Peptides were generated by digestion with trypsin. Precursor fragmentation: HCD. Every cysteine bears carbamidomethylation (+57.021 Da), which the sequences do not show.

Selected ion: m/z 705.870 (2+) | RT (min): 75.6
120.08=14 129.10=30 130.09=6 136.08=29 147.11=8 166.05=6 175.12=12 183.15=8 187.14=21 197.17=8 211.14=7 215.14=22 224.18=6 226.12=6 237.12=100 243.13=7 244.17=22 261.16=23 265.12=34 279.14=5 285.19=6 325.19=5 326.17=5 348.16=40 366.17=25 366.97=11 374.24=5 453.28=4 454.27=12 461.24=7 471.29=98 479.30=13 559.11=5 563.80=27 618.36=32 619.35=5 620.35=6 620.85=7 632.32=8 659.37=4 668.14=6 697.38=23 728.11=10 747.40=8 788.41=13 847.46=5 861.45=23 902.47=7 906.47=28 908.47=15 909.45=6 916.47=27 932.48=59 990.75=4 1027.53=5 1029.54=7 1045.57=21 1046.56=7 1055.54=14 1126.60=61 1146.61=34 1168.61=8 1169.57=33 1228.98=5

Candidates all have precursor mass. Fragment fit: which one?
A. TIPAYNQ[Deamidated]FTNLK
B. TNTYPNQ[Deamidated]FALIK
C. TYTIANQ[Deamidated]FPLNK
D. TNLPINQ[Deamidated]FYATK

C

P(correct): 0.90
Alternative assignments: TYTIAN[Deamidated]QFPLNK (confidence 0.10)
Explained peaks for the first candidate: 147.11 = y1, 261.16 = y2, 374.24 = y3, 471.29 = y4, 618.36 = y5, 747.40 = y6, 861.45 = y7, 932.48 = y8, 1045.57 = y9, 1146.61 = y10, 265.12 = b2, 366.17 = b3, 129.10 = y1-H2O, 130.09 = y1-NH3, 454.27 = y4-NH3, 348.16 = b3-H2O, 461.24 = b4-H2O, 237.12 = a2, 183.15 = int. PL-CO, 187.14 = int. TI-CO, 211.14 = int. PL, 215.14 = int. TI, 325.19 = int. PLN, 120.08 = imm F, 136.08 = imm Y